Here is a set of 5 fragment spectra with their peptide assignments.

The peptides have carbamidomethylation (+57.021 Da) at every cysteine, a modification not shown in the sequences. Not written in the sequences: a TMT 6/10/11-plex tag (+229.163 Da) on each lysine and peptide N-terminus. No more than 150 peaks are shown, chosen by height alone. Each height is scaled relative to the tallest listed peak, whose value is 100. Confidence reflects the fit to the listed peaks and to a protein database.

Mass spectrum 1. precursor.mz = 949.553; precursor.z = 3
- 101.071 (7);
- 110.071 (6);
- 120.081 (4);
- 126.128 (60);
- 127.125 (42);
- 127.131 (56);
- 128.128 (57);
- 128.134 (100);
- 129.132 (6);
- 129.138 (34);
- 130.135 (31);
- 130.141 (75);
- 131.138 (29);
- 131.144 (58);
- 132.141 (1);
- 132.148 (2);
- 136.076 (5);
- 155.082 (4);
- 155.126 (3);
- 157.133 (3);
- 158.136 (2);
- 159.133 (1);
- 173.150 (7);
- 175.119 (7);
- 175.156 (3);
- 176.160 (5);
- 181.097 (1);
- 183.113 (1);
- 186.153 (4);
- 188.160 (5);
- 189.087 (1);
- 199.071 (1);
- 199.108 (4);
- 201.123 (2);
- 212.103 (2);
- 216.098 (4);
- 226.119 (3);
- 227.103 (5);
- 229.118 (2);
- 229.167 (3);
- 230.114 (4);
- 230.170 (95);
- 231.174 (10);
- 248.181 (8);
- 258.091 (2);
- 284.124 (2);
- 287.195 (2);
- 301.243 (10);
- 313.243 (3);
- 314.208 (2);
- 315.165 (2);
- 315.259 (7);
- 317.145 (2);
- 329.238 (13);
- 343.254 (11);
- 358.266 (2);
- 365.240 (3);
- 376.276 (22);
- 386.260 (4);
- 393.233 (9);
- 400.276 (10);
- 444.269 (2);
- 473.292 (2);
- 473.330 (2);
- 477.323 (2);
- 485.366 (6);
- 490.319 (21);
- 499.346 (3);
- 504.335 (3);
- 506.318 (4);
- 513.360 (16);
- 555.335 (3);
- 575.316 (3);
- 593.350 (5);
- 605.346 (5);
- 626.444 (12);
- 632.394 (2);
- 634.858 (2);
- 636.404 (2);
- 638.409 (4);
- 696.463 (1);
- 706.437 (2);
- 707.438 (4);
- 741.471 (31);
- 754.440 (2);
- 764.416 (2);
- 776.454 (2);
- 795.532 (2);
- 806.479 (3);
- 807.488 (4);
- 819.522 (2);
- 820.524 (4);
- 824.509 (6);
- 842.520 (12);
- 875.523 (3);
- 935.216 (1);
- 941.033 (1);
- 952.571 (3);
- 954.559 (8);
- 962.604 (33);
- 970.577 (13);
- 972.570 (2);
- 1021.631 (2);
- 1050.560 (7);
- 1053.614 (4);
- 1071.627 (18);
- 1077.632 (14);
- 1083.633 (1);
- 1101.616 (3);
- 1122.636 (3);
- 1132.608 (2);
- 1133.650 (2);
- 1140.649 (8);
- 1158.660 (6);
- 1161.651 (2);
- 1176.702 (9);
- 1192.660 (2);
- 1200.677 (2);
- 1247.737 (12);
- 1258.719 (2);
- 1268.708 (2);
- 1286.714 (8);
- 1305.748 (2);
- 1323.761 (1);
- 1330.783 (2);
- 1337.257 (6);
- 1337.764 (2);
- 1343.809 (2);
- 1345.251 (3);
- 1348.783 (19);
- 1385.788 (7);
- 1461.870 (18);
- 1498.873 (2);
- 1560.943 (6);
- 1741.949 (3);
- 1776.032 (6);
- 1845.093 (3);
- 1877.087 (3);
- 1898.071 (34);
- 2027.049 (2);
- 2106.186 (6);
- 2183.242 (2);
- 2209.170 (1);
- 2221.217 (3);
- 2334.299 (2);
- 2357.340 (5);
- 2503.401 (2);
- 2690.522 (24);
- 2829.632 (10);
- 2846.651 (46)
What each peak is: 376.276 y1 +K, 490.319 y2 +N, 605.346 y3 +D, 962.604 y4 +K, 1077.632 y5 +D, 1176.702 y6 +V, 1247.737 y7 +A, 1348.783 y8 +T, 1461.870 y9 +L, 1560.943 y10 +V, 1776.032 y12 +SQ, 1877.087 y13 +T, 2106.186 y15 +TQ, 2221.217 y16 +D, 2334.299 y17 +L, 343.254 b1 +L, 400.276 b2 +G, 513.360 b3 +L, 626.444 b4 +L, 741.471 b5 +D, 842.520 b6 +T, 970.577 b7 +Q, 1071.627 b8 +T, 1158.660 b9 +S, 1286.714 b10 +Q, 1385.788 b11 +V, 1498.873 b12 +L, 2357.340 b18, 358.266 y1-H2O, 473.292 y2-NH3, 1330.783 y8-H2O, 824.509 b6-H2O, 952.571 b7-H2O, 1140.649 b9-H2O, 1268.708 b10-H2O, 315.259 a1, 485.366 a3, 1258.719 a10, 2846.651 prec, 189.087 int(TS), 201.123 int(LD-CO), 212.103 int(TQ-H2O), 216.098 int(SQ), 229.118 int(LD), 230.114 int(TQ), 314.208 int(VLT), 315.165 int(SQV), 317.145 int(QTS), 101.071 immonium Q, 230.170 whole tag, 126.128 reporter, 127.125 reporter, 127.131 reporter, 128.128 reporter, 128.134 reporter, 129.132 reporter, 129.138 reporter, 130.135 reporter, 130.141 reporter, 131.138 reporter, 131.144 reporter, 132.141 reporter 13C, 132.148 reporter 13C, 231.174 whole tag 13C
Top candidate: LGLLDTQTSQVLTAVDKDNK - secure, 99%
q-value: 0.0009; Species: Homo sapiens

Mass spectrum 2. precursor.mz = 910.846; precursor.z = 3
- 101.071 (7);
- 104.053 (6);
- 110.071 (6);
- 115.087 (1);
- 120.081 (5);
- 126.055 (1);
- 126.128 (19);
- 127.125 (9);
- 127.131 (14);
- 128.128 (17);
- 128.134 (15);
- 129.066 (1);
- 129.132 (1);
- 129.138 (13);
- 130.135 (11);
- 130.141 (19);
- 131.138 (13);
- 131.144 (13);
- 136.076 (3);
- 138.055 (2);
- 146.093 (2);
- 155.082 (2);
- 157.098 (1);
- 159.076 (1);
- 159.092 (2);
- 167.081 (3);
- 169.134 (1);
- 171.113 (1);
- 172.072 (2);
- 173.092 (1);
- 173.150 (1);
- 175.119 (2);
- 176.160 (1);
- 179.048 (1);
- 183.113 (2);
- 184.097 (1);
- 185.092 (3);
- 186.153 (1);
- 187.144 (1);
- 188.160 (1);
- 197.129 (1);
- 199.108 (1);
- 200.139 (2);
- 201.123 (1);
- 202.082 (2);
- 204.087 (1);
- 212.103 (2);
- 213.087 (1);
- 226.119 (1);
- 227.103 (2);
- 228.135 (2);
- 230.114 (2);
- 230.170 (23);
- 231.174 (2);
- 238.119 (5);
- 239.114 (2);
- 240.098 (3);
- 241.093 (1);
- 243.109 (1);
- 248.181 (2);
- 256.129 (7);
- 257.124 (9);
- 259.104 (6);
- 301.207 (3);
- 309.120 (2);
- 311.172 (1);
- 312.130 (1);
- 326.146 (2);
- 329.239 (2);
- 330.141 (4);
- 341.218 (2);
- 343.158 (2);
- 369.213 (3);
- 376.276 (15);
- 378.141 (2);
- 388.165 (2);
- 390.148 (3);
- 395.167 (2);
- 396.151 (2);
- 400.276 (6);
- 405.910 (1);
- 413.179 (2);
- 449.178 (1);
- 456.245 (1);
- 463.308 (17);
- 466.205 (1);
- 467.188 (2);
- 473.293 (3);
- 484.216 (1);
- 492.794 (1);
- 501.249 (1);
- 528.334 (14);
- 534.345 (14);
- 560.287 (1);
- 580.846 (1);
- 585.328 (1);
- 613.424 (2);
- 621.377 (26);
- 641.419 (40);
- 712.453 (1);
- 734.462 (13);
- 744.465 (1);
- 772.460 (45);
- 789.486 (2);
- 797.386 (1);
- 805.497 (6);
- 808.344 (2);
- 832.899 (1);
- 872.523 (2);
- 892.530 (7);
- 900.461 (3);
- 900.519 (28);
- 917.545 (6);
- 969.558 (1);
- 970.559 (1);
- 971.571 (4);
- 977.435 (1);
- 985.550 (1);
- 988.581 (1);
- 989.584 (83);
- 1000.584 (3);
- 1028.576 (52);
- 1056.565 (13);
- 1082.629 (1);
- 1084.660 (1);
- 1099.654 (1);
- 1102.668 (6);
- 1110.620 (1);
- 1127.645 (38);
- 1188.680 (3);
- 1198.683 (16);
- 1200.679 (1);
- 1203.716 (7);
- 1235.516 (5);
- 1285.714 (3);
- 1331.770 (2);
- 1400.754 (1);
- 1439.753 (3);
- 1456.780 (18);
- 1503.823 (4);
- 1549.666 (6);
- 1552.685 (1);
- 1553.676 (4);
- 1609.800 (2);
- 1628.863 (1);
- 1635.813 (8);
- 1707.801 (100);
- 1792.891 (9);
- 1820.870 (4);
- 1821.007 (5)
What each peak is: 376.276 y1 +K, 463.308 y2 +S, 534.345 y3 +A, 621.377 y4 +S, 734.462 y5 +L, 805.497 y6 +A, 892.530 y7 +S, 989.584 y8 +P, 1102.668 y9 +L, 1203.716 y10 +T, 1331.770 y12 +GA, 301.207 b1 +A, 400.276 b2 +V, 528.334 b3 +Q, 641.419 b4 +L, 772.460 b5 +M, 900.519 b6 +Q, 1028.576 b7 +Q, 1127.645 b8 +V, 1198.683 b9 +A, 1285.714 b10 +S, 1456.780 b12 +NG, 1628.863 b14 +AT, 971.571 y8-H2O, 1084.660 y9-H2O, 1110.620 b8-NH3, 1439.753 b12-NH3, 613.424 a4, 744.465 a5, 872.523 a6, 1000.584 a7, 1099.654 a8, 129.066 int(GA), 155.082 int(AT-H2O), 157.098 int(PS-CO), 159.076 int(AS), 167.081 int(PS-H2O), 171.113 int(VA), 172.072 int(NG), 173.092 int(AT), 183.113 int(LS-H2O), 185.092 int(PS), 200.139 int(VQ-CO), 201.123 int(LS), 202.082 int(SN), 212.103 int(GAT-H2O), 228.135 int(VQ), 230.114 int(GAT), 238.119 int(PSA-H2O), 241.093 int(SNG-H2O), 243.109 int(NGA), 256.129 int(PSA), 257.124 int(QQ), 259.104 int(SNG), 330.141 int(ASNG), 341.218 int(VQL), 369.213 int(LPSA), 388.165 int(MQQ), 456.245 int(PSALS), 501.249 int(QLMQ), 101.071 immonium Q, 104.053 immonium M, 230.170 whole tag, 126.128 reporter, 127.125 reporter, 127.131 reporter, 128.128 reporter, 128.134 reporter, 129.132 reporter, 129.138 reporter, 130.135 reporter, 130.141 reporter, 131.138 reporter, 131.144 reporter, 231.174 whole tag 13C
Top candidate: AVQLMQQVASNGATLPSALSASK - secure, 99%
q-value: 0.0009; Species: Homo sapiens

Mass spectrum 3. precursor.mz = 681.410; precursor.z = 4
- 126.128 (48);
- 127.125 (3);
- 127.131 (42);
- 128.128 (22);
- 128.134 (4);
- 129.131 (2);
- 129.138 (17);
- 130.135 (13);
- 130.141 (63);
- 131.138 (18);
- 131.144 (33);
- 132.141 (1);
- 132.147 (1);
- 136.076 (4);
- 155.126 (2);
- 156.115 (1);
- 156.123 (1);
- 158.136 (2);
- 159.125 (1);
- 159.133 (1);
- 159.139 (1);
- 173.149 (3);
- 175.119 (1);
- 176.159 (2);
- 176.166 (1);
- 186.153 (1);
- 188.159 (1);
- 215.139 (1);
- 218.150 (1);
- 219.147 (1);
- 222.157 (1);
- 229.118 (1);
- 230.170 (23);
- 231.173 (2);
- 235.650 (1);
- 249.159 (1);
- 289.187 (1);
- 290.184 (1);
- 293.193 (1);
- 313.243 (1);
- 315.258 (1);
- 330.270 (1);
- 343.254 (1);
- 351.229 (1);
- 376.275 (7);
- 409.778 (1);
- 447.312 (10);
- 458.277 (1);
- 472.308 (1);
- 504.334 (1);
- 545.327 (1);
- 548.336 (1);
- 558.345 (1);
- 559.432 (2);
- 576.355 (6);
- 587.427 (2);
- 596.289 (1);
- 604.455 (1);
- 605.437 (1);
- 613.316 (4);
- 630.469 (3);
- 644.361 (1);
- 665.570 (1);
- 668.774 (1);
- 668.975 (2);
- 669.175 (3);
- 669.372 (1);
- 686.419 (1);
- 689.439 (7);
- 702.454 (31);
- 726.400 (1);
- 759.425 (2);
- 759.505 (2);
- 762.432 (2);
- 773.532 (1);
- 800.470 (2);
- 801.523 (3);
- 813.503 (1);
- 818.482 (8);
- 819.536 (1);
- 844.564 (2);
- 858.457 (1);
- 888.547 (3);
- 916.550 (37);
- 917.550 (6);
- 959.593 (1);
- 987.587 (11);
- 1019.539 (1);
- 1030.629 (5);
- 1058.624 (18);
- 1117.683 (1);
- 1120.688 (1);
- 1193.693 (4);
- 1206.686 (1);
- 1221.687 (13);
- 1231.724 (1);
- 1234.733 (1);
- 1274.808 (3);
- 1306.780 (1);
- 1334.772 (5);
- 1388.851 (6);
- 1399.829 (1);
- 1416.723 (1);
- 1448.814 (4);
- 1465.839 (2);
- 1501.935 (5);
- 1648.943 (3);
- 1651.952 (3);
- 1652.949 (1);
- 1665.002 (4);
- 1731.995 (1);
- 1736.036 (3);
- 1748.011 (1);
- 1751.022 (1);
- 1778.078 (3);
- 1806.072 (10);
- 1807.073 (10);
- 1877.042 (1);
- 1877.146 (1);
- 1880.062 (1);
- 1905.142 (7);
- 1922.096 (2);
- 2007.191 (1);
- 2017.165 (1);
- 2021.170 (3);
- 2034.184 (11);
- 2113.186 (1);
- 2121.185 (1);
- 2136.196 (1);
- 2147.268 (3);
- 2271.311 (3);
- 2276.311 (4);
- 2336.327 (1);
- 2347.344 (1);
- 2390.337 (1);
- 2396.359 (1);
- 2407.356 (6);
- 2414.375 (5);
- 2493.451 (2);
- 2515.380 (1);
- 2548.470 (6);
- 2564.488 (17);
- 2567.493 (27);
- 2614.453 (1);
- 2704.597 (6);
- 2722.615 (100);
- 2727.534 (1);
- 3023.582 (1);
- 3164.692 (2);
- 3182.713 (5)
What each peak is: 376.275 y1 +K, 447.312 y2 +A, 576.355 y3 +E, 689.439 y4 +L, 818.482 y5 +E, 1274.808 y7 +KV, 1388.851 y8 +N, 1501.935 y9 +L, 1665.002 y10 +Y, 1736.036 y11 +A, 1922.096 y13 +DA, 2021.170 y14 +V, 2136.196 y15 +D, 587.427 b1 +K, 702.454 b2 +D, 801.523 b3 +V, 916.550 b4 +D, 987.587 b5 +A, 1058.624 b6 +A, 1221.687 b7 +Y, 1334.772 b8 +L, 1448.814 b9 +N, 1806.072 b10 +K, 1905.142 b11 +V, 2034.184 b12 +E, 2147.268 b13 +L, 2276.311 b14 +E, 2347.344 b15 +A, 558.345 y3-H2O, 800.470 y5-H2O, 686.419 y8-NH3++, 2017.165 b12-NH3, 559.432 a1, 773.532 a3, 959.593 a5, 1030.629 a6, 1193.693 a7, 1306.780 a8, 1778.078 a10, 1877.146 a11, 2722.615 prec, 229.118 int(VE), 472.308 int(NK), 136.076 immonium Y, 230.170 whole tag, 126.128 reporter, 127.125 reporter, 127.131 reporter, 128.128 reporter, 128.134 reporter, 129.131 reporter, 129.138 reporter, 130.135 reporter, 130.141 reporter, 131.138 reporter, 131.144 reporter, 132.141 reporter 13C, 132.147 reporter 13C, 231.173 whole tag 13C, 917.550 b4 13C, 1807.073 b10 13C
Top candidate: KDVDAAYLNKVELEAK - secure, 99%
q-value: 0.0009; Species: Homo sapiens

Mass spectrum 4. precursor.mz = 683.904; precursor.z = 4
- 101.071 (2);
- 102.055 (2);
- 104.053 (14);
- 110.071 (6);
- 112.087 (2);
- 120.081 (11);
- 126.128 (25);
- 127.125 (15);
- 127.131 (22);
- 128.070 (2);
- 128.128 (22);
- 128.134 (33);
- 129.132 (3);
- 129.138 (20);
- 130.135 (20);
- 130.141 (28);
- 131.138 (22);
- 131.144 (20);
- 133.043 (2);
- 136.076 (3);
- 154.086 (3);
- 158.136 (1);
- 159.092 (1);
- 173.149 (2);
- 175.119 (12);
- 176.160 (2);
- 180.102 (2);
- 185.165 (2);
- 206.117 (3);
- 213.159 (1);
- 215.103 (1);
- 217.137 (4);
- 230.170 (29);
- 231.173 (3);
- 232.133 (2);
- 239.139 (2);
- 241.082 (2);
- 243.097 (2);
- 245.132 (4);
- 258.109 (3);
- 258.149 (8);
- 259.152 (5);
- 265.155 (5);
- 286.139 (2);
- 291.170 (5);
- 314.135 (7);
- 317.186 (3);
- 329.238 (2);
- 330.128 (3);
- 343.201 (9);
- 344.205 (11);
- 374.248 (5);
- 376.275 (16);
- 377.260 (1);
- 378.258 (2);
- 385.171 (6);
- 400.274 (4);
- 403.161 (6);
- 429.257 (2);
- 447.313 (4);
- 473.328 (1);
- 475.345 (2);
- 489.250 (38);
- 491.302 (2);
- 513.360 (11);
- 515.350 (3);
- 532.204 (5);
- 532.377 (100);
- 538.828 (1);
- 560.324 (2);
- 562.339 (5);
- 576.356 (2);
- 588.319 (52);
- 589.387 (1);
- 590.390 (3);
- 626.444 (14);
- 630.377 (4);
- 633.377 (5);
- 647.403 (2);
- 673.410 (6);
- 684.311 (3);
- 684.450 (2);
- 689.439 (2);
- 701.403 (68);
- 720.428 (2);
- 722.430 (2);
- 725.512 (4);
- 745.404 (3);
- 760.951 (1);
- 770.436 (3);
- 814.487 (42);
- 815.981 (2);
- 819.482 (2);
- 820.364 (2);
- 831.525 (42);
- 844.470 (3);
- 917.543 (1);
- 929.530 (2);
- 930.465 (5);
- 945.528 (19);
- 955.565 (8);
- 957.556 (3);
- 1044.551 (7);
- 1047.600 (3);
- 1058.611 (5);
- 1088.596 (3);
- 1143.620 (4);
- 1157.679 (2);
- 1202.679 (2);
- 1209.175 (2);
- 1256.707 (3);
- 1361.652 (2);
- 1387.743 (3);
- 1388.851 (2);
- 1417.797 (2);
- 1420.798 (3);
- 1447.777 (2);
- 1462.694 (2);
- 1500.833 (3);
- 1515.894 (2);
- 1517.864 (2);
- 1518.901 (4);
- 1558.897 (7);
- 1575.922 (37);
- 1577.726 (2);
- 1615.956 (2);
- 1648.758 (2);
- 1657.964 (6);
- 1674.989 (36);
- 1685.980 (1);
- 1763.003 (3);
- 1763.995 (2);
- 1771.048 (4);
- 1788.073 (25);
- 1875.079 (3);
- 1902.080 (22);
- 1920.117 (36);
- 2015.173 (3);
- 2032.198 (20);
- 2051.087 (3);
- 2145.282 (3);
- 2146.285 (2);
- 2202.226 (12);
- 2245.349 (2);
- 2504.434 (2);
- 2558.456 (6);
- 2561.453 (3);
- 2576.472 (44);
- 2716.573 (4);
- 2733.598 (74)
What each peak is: 175.119 y1 +R, 532.377 y2 +K, 647.403 y3 +D, 831.525 y5 +LA, 1047.600 y7 +TD, 1518.901 y9 +NK, 1575.922 y10 +G, 1674.989 y11 +V, 1788.073 y12 +L, 2032.198 y14 +IM, 2145.282 y15 +I, 489.250 b3 +GSD, 588.319 b4 +V, 701.403 b5 +I, 814.487 b6 +I, 945.528 b7 +M, 1058.611 b8 +L, 1157.679 b9 +V, 1902.080 b14, 2015.173 b15 +L, 515.350 y2-NH3, 630.377 y3-NH3, 929.530 y6-NH3, 1558.897 y10-NH3, 1657.964 y11-NH3, 1771.048 y12-NH3, 560.324 a4, 673.410 a5, 185.165 int(VI-CO), 213.159 int(VI), 215.103 int(DV), 217.137 int(IM-CO), 245.132 int(IM), 104.053 immonium M, 112.087 immonium R-NH3, 230.170 whole tag, 126.128 reporter, 127.125 reporter, 127.131 reporter, 128.128 reporter, 128.134 reporter, 129.132 reporter, 129.138 reporter, 130.135 reporter, 130.141 reporter, 131.138 reporter, 131.144 reporter, 231.173 whole tag 13C, 2146.285 y15 13C
Top candidate: GSDVIIMLVGNKTDLADKR - secure, 99%
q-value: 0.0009

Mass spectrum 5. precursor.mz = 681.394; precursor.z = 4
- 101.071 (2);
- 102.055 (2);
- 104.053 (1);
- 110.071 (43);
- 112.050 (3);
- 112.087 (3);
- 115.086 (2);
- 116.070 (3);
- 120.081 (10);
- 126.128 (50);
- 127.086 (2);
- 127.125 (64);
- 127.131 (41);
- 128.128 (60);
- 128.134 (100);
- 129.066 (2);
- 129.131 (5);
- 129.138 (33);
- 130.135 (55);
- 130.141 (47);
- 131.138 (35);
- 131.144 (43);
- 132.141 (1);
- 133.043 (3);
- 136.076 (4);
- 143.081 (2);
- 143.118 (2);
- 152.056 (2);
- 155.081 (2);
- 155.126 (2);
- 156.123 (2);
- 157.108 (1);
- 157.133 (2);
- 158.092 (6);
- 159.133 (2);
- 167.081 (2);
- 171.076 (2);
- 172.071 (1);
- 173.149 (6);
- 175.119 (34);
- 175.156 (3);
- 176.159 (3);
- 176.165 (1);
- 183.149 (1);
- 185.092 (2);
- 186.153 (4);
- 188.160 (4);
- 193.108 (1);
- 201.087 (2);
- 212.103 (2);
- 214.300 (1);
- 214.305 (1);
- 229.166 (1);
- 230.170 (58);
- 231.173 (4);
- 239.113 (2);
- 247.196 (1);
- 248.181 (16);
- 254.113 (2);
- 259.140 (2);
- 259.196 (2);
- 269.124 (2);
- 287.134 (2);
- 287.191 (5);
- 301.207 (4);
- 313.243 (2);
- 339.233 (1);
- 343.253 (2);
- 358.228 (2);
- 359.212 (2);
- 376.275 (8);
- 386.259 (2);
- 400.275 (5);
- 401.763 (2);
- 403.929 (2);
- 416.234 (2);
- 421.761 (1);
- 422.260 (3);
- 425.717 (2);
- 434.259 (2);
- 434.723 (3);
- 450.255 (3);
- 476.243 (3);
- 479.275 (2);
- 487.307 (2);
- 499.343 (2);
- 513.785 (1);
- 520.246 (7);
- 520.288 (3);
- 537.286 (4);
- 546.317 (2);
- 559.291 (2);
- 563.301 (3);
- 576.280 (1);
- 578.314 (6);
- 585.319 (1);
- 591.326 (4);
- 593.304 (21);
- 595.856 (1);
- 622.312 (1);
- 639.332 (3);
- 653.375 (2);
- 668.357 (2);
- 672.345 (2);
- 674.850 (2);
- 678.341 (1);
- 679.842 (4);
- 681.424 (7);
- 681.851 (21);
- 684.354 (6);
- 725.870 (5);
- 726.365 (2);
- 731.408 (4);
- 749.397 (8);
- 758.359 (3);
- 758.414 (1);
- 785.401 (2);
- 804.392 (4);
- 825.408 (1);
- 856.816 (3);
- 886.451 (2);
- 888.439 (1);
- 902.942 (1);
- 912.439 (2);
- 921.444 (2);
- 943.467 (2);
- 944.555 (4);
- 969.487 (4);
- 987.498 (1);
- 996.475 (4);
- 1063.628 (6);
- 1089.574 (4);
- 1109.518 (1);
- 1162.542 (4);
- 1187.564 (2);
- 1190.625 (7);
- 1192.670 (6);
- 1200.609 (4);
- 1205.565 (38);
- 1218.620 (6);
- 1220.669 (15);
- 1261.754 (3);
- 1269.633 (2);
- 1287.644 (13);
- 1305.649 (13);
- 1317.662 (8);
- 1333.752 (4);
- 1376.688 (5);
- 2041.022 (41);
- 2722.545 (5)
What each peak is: 376.275 y1 +K, 595.856 y6++, 1261.754 y7 +A, 944.555 b4, 546.317 b5++ +F, 1220.669 b6 +E, 1333.752 b7 +L, 731.408 b8++ +Q, 487.307 y2-H2O, 758.414 b9-NH3++, 1192.670 a6, 2722.545 prec, 101.071 immonium Q, 102.055 immonium E, 120.081 immonium F, 230.170 whole tag, 126.128 reporter, 127.125 reporter, 127.131 reporter, 128.128 reporter, 128.134 reporter, 129.131 reporter, 129.138 reporter, 130.135 reporter, 130.141 reporter, 131.138 reporter, 131.144 reporter, 132.141 reporter 13C, 231.173 whole tag 13C
Top candidate: NKENFELQAAQEKEK - probable, 90%
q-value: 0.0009; Species: Homo sapiens

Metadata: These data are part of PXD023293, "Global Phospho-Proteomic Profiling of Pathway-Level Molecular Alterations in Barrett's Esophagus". organism=Homo sapiens. Protease for the digest: trypsin. The instrument was Q Exactive HF-X. Fragment m/z values are singly charged equivalents where a charge could be assigned, and as recorded otherwise.